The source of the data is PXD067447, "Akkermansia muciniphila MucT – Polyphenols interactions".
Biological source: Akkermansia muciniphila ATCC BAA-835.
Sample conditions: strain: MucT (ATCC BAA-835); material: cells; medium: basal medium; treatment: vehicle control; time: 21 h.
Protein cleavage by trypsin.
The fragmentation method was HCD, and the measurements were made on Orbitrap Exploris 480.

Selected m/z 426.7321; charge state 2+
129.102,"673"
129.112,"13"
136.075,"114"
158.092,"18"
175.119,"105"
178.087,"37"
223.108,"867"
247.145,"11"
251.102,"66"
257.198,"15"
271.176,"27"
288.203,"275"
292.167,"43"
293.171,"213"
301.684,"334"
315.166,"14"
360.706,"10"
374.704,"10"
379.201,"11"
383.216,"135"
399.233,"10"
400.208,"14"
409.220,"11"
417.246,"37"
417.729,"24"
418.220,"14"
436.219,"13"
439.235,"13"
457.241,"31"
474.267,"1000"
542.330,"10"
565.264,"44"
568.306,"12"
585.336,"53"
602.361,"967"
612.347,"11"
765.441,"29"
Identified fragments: y1 +R = 175.119, y2 +I = 288.203, y3 +E = 417.246, y4 +G = 474.267, y5 +K = 602.361, y5^2+ = 301.684, y6^2+ +Y = 383.216, b2 +SY = 251.102, b3 +K = 379.201, b4 +G = 436.219, b5 +E = 565.264, y1-NH3 = 158.092, y2-NH3 = 271.176, y3-H2O = 399.233, y4-NH3 = 457.241, y5-NH3 = 585.336, y5-NH3^2+ = 293.171, y6-NH3^2+ = 374.704, a2 = 223.108, parent-H2O^2+ = 417.729, parent-NH3^2+ = 418.220, YK internal = 292.167, KGE internal = 315.166, imm. R = 129.112, imm. Y = 136.075
Best match: SYKGEIR, confident, 99%
Formula: C37H61N11O12
Monoisotopic mass: 851.4501 Da
Bond coverage: 6 of 6
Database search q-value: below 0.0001
Source protein: beta-galactosidase (Amuc_0824, B2UQC2)
Measured neutral mass: 851.450 Da
Order not shown by the fragments: none